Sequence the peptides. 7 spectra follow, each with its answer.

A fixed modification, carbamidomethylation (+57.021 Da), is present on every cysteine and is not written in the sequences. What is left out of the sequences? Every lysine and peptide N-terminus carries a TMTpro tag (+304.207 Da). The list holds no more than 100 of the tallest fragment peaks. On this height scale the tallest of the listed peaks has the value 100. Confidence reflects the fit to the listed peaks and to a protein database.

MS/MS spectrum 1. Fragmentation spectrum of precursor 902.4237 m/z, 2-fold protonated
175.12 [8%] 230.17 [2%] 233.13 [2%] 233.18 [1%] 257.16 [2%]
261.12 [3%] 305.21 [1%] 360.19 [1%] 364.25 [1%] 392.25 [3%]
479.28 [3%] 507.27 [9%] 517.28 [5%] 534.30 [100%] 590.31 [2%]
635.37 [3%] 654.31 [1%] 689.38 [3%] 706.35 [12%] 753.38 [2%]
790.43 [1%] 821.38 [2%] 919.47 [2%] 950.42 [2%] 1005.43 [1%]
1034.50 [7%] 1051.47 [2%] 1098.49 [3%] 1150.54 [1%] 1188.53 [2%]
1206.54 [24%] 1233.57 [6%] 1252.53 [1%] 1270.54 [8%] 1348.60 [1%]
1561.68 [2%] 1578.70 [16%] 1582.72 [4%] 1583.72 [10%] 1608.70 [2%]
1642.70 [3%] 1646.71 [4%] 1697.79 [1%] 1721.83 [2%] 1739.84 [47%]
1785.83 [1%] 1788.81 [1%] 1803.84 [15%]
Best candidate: SDM[Oxidation]VTEDGDPYVR
Chance of being right: 99%
Not ruled out: none in contention
Calculated mass: 1802.8317 Da
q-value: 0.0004
Fragment annotation: 175.12 is y1, 233.13 is internal PY-CO, 257.16 is y2-NH3, 261.12 is internal PY, 305.21 is cleaved tag, 360.19 is internal PYV, 364.25 is a1, 392.25 is b1, 479.28 is a2, 507.27 is b2, 517.28 is y4-NH3, 534.30 is y4, 590.31 is b3-CH4SO, 654.31 is b3, 689.38 is b4-CH4SO, 706.35 is y6, 753.38 is b4, 790.43 is b5-CH4SO, 821.38 is y7, 919.47 is b6-CH4SO, 950.42 is y8, 1034.50 is b7-CH4SO, 1051.47 is y9, 1098.49 is b7, 1150.54 is y10, 1206.54 is b9-CH4SO, 1233.57 is y11-CH4SO, 1252.53 is b9-H2O, 1270.54 is b9, 1348.60 is y12-CH4SO, 1803.84 is parent

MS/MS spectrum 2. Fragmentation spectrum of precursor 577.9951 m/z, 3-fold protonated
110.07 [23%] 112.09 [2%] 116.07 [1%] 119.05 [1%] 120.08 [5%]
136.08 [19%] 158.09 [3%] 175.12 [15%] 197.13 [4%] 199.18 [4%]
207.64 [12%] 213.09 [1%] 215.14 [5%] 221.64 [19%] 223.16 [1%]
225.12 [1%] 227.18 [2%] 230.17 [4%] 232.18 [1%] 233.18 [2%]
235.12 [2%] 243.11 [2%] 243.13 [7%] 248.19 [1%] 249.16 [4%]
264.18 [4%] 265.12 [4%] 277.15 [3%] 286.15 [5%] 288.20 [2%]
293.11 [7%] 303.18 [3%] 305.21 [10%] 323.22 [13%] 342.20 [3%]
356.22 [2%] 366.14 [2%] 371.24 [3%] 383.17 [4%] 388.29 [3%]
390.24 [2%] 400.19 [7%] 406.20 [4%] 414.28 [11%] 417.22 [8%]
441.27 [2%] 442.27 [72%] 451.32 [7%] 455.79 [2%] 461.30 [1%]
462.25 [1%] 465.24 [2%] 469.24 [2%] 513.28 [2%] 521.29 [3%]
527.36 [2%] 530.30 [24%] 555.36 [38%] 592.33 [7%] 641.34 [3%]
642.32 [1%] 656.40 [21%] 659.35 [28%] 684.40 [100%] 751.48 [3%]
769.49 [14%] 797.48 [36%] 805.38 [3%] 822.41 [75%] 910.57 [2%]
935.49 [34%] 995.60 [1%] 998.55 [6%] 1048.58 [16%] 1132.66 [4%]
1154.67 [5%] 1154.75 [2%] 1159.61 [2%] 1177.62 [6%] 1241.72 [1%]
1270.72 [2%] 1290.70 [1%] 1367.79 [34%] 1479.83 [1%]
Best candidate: HLEIIYEINQR
Chance of being right: 99%
Not ruled out: none in contention
Calculated mass: 1730.9640 Da
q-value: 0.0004
Fragment annotation: 110.07 is H immonium, 112.09 is R-NH3 immonium, 136.08 is Y immonium, 158.09 is y1-NH3, 175.12 is y1, 199.18 is internal II-CO, 215.14 is internal LE-CO, 221.64 is b1(2+), 225.12 is internal LE-H2O, 227.18 is internal II, 243.11 is internal NQ, 243.13 is internal LE, 249.16 is internal IY-CO, 265.12 is internal YE-CO, 277.15 is internal IY, 286.15 is y2-NH3, 293.11 is internal YE, 303.18 is y2, 305.21 is cleaved tag, 356.22 is internal LEI, 390.24 is b4-H2O(2+), 400.19 is y3-NH3, 406.20 is internal IYE, 414.28 is a1, 417.22 is y3, 442.27 is b1, 455.79 is b5(2+), 513.28 is y4-NH3, 527.36 is a2, 530.30 is y4, 555.36 is b2, 641.34 is y5-H2O, 642.32 is y5-NH3, 656.40 is a3, 659.35 is y5, 684.40 is b3, 769.49 is a4, 797.48 is b4, 805.38 is y6-NH3, 822.41 is y6, 910.57 is b5, 935.49 is y7, 1048.58 is y8, 1159.61 is y9-H2O, 1177.62 is y9, 1290.70 is y10

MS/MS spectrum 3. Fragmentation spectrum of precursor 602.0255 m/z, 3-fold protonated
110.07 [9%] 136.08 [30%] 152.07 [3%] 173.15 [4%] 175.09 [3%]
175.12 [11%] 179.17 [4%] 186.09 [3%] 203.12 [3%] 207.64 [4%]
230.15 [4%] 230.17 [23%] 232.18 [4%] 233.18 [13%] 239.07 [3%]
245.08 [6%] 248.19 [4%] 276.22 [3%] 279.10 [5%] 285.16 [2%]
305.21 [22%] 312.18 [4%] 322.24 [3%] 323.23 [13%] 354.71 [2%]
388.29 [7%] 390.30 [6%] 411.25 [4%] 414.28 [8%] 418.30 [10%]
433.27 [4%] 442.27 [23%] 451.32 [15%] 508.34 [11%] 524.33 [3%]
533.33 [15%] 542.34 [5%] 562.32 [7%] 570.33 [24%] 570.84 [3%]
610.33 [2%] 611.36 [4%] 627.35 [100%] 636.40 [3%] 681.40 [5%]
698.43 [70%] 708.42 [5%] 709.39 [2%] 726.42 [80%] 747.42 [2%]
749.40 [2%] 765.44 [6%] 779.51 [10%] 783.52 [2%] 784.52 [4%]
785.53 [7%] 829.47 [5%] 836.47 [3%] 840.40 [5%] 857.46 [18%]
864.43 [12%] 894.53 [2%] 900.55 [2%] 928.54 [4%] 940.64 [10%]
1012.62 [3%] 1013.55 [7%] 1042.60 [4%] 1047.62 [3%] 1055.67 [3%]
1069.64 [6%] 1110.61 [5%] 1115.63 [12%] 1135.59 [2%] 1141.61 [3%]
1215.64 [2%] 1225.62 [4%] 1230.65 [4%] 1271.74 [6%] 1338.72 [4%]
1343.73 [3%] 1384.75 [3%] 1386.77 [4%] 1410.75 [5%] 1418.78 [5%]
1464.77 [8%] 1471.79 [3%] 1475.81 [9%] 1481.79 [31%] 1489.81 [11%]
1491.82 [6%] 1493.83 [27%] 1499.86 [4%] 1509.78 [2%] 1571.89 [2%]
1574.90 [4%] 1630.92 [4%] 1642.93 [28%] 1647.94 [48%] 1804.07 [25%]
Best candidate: LDSEDKGK
Chance of being right: 90%
Not ruled out: none in contention
Calculated mass: 1803.0560 Da
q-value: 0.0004
Fragment annotation: 305.21 is cleaved tag, 390.30 is a1, 418.30 is b1, 451.32 is y1, 508.34 is y2, 533.33 is b2, 749.40 is b4, 864.43 is b5, 940.64 is y3, 1055.67 is y4, 1271.74 is y6, 1386.77 is y7, 1804.07 is parent

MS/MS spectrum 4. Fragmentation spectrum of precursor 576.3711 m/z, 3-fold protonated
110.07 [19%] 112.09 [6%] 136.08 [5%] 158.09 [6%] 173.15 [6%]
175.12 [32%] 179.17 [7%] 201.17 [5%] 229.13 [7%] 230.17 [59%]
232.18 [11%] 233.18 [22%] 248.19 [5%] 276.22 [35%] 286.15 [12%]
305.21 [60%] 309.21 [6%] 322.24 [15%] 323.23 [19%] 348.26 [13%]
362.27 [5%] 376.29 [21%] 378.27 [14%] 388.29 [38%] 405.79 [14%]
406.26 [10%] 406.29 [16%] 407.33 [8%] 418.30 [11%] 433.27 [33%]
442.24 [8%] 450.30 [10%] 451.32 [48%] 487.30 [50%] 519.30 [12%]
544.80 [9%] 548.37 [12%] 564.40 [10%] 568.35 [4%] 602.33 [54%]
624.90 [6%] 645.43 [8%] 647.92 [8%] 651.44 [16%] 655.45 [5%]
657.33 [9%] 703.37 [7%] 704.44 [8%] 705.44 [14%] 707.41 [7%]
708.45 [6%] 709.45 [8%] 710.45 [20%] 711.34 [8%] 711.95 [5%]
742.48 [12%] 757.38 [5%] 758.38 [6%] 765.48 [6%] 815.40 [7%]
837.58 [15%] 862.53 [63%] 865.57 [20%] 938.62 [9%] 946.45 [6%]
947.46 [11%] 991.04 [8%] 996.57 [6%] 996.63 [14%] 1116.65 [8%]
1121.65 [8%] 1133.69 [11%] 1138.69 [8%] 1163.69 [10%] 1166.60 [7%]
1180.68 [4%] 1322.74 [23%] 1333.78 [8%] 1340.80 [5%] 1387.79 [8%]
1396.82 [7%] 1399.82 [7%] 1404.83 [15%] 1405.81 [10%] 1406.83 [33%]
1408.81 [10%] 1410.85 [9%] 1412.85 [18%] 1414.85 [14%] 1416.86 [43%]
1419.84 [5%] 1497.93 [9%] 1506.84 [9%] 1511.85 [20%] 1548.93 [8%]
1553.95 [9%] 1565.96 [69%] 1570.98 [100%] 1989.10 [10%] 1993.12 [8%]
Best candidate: QKPNSLK
Chance of being right: 90%
Not ruled out: none in contention
Calculated mass: 1726.0923 Da
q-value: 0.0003
Fragment annotation: 305.21 is cleaved tag, 433.27 is b1, 451.32 is y1, 564.40 is y2, 647.92 is y6(2+), 651.44 is y3, 765.48 is y4, 837.58 is a2, 862.53 is y5, 865.57 is b2, 1163.69 is b5

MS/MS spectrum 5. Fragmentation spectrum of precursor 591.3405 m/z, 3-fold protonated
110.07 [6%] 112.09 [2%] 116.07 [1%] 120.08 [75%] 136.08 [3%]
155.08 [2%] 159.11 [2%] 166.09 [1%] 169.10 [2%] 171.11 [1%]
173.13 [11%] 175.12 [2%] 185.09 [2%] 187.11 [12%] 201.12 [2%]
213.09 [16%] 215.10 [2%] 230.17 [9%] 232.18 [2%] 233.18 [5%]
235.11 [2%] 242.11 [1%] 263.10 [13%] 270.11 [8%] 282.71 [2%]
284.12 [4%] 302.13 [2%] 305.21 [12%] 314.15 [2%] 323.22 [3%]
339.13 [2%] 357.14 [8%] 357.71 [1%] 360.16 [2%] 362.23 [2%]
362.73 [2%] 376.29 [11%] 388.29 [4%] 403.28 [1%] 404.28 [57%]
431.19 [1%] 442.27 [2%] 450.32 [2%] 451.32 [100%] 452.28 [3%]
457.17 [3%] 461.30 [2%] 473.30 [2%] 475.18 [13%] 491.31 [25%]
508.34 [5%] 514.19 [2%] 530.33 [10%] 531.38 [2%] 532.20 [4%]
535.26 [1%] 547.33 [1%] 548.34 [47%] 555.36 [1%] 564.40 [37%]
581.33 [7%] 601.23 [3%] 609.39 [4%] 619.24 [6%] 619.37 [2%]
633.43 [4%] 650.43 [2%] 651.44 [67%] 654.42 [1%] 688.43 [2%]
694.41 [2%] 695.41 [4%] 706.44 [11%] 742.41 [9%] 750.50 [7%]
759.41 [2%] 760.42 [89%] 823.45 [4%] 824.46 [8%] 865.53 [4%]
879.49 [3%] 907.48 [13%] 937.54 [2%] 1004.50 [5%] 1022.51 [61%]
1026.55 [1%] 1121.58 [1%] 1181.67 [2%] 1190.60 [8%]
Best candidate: VSGPDFDVSLK
Chance of being right: 99%
Not ruled out: none in contention
Calculated mass: 1771.0013 Da
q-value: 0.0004
Fragment annotation: 120.08 is F immonium, 155.08 is internal GP, 159.11 is internal VS-CO, 169.10 is internal VS-H2O, 173.13 is internal SL-CO, 185.09 is internal PD-CO, 187.11 is internal VS, 201.12 is internal SL, 213.09 is internal PD, 215.10 is internal DV, 235.11 is internal DF-CO, 242.11 is internal SGP, 263.10 is internal DF, 270.11 is internal GPD, 282.71 is y2(2+), 284.12 is internal DVS-H2O, 302.13 is internal DVS, 305.21 is cleaved tag, 357.14 is internal SGPD, 360.16 is internal PDF, 376.29 is a1, 404.28 is b1, 451.32 is y1, 473.30 is b2-H2O, 475.18 is internal PDFD, 491.31 is b2, 530.33 is b3-H2O, 548.34 is b3, 564.40 is y2, 633.43 is y3-H2O, 651.44 is y3, 742.41 is b5-H2O, 750.50 is y4, 760.42 is b5, 865.53 is y5, 879.49 is a6, 907.48 is b6, 1004.50 is b7-H2O, 1022.51 is b7, 1121.58 is b8, 1190.60 is b9-H2O

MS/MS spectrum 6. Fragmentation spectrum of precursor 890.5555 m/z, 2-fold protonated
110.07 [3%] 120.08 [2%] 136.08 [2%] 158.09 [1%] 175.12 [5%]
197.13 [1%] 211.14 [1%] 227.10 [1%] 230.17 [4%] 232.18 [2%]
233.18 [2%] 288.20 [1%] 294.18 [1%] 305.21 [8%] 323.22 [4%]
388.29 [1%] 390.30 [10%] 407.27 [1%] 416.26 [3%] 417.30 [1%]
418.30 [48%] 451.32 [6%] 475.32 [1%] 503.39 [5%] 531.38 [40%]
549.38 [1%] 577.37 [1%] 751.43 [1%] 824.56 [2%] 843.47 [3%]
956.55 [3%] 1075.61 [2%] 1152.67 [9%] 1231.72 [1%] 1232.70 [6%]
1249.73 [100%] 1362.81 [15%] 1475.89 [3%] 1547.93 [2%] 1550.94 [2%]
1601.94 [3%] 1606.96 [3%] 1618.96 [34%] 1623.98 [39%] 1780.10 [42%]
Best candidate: LIPPVLGLQEQLR
Chance of being right: 99%
Not ruled out: none in contention
Calculated mass: 1779.0943 Da
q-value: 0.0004
Fragment annotation: 158.09 is y1-NH3, 175.12 is y1, 197.13 is internal PV, 211.14 is internal IP, 288.20 is y2, 294.18 is internal PPV, 305.21 is cleaved tag, 390.30 is a1, 407.27 is internal IPPV, 416.26 is y3, 418.30 is b1, 503.39 is a2, 531.38 is b2, 577.37 is internal PPVLGL, 824.56 is b5, 843.47 is y7, 956.55 is y8, 1152.67 is y10, 1231.72 is y11-H2O, 1232.70 is y11-NH3, 1249.73 is y11, 1362.81 is y12, 1780.10 is parent

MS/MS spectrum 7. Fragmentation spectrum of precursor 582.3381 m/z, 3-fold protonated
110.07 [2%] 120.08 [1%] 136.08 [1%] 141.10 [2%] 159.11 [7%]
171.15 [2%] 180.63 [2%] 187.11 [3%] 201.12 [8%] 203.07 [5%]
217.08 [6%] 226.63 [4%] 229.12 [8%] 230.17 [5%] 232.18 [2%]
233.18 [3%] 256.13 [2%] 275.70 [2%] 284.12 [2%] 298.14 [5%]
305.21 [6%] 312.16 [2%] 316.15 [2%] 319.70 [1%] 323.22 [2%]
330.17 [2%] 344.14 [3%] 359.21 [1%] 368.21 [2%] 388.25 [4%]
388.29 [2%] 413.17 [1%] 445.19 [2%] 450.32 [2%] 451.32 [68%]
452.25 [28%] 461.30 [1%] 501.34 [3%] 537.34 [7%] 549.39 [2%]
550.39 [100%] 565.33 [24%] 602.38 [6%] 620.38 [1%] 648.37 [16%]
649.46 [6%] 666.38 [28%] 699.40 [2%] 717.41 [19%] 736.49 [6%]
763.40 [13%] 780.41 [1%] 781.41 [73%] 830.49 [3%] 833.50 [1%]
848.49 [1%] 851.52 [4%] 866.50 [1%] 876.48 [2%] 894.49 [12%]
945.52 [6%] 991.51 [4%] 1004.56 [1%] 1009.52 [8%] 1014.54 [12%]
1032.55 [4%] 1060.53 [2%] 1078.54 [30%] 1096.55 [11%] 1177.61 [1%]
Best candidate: M[Oxidation]ITDLDSVVK
Chance of being right: 99%
Not ruled out: none in contention
Calculated mass: 1743.9938 Da
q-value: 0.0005
Fragment annotation: 159.11 is internal SV-CO, 187.11 is internal SV, 201.12 is internal DL-CO, 203.07 is internal DS, 217.08 is internal TD, 229.12 is internal DL, 275.70 is y2(2+), 298.14 is internal LDS-H2O, 305.21 is cleaved tag, 312.16 is internal ITD-H2O, 316.15 is internal LDS, 330.17 is internal ITD, 344.14 is internal DLD, 445.19 is internal TDLD, 451.32 is y1, 452.25 is b1, 501.34 is b2-CH4SO, 537.34 is a2, 550.39 is y2, 565.33 is b2, 602.38 is b3-CH4SO, 648.37 is b3-H2O, 649.46 is y3, 666.38 is b3, 717.41 is b4-CH4SO, 736.49 is y4, 763.40 is b4-H2O, 781.41 is b4, 830.49 is b5-CH4SO, 833.50 is y5-H2O, 851.52 is y5, 866.50 is a5, 876.48 is b5-H2O, 894.49 is b5, 945.52 is b6-CH4SO, 991.51 is b6-H2O, 1009.52 is b6, 1032.55 is b7-CH4SO, 1078.54 is b7-H2O, 1096.55 is b7, 1177.61 is b8-H2O

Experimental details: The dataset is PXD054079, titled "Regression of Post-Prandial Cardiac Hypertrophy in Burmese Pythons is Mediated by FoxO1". Sampled organism(s): Python bivittatus. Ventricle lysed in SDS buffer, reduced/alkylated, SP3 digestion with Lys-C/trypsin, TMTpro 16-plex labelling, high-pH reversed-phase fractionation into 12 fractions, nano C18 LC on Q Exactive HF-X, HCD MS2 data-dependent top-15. Peptides were generated by digestion with trypsin. These spectra were measured on Q Exactive HF-X. Fragments with a clear isotope pattern were recalculated as singly charged ions.